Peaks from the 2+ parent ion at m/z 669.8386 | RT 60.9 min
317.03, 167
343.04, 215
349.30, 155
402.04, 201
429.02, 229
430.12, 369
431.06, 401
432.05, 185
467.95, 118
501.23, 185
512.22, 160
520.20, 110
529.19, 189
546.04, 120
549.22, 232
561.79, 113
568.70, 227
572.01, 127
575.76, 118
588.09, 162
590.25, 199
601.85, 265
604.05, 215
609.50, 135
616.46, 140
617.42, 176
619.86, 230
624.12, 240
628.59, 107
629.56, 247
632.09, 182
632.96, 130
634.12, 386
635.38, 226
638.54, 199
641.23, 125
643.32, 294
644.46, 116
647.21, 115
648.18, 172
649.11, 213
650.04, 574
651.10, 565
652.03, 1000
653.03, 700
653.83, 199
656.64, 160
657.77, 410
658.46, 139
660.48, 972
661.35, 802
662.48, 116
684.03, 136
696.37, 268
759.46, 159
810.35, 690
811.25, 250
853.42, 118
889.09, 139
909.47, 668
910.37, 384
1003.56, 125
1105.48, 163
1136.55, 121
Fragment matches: 549.22 is y_5, 696.37 is y_6 +F, 810.35 is y_7 +N, 909.47 is y_8 +V, 1136.55 is y_10 +NL, 317.03 is b_3 +MAN, 430.12 is b_4 +L, 529.19 is b_5 +V, 643.32 is b_6 +N, 1105.48 is b_10, 512.22 is b_5-NH3, 501.23 is a_5, 660.48 is prec-H2O^2, 644.46 is b_6 iso1, 811.25 is y_7 iso1, 910.37 is y_8 iso1
What it could be:
1) MANLVNFSLDSK, 0.99
Calculated monoisotopic mass: 1337.6649 Da; Explained intensity: 31%; Bonds covered: 7 of 11; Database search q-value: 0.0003

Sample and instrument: Cleavage enzyme: trypsin. Fragment ions were generated by CID. Fragments were measured at unit resolution, so match them within 0.5 m/z.